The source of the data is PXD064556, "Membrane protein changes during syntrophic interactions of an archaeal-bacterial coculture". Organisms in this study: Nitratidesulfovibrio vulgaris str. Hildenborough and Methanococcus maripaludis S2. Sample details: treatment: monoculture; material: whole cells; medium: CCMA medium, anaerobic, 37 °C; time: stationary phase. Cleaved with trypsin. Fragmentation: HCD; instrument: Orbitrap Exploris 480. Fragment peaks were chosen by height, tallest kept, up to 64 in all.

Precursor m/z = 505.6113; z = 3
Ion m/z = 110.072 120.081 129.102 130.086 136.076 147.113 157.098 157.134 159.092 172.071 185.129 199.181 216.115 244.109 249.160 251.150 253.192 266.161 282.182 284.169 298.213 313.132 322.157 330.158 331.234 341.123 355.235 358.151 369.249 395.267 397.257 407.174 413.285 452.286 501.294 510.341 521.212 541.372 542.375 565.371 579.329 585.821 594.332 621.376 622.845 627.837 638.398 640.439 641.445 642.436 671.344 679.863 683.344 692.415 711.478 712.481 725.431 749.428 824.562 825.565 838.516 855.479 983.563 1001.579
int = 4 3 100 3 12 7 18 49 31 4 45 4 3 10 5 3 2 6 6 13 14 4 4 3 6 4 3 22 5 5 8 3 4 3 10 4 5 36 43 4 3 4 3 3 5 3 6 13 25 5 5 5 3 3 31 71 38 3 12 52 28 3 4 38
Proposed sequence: GVNGWYLSQILHK (prob. 50%) / GVNGWYLSQLLHK (prob. 50%)
Assignments (best match):
  147.113 y1
  284.169 y2
  397.257 y3
  510.341 y4
  638.398 y5
  725.431 y6
  838.516 y7
  1001.579 y8
  501.294 y8++
  594.332 y9++
  622.845 y10++
  679.863 y11++
  157.098 b2
  130.086 y1-NH3
  266.161 y2-H2O
  621.376 y5-NH3
  983.563 y8-H2O
  585.821 y9-NH3++
  129.102 a2
  355.235 QIL internal
  358.151 NGW internal
  407.174 GWY internal
  521.212 NGWY internal
  110.072 imm(H)
  136.076 imm(Y)
  159.092 imm(W)